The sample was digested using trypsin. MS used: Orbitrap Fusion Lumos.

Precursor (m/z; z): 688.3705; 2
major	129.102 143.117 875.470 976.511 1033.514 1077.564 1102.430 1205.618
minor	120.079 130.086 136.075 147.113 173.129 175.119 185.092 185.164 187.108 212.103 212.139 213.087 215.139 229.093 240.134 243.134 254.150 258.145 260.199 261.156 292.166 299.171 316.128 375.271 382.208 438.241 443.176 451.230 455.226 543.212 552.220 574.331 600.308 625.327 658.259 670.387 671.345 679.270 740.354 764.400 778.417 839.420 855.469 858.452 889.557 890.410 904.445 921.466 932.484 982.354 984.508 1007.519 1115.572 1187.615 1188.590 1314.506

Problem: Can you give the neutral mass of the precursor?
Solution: 1374.726 Da, calculated as (m/z − 1.00728) × 2.

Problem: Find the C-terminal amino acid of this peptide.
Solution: Arginine, symbol R.

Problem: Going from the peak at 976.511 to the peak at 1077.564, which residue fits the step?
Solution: A difference of 101.053 is observed; it matches threonine (T), residue mass 101.048.

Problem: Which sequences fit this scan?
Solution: [+57.0215]-IQTTPGFANTLR (probable, 85%) or other (outside chance, 15%)

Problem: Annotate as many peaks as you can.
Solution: imm(F) 120.079, a1 143.117, y1 175.119, internal TL 215.139, b2 299.171, b3-H2O 382.208, y8++ 438.241, y5 574.331, y7 778.417, y8-NH3 858.452, y8 875.470, y9 976.511, y10 1077.564, y11-H2O 1187.615, y11-NH3 1188.590, y11 1205.618

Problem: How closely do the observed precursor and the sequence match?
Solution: Expected m/z 688.3701; deviation +0.6 ppm.

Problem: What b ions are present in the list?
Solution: b2.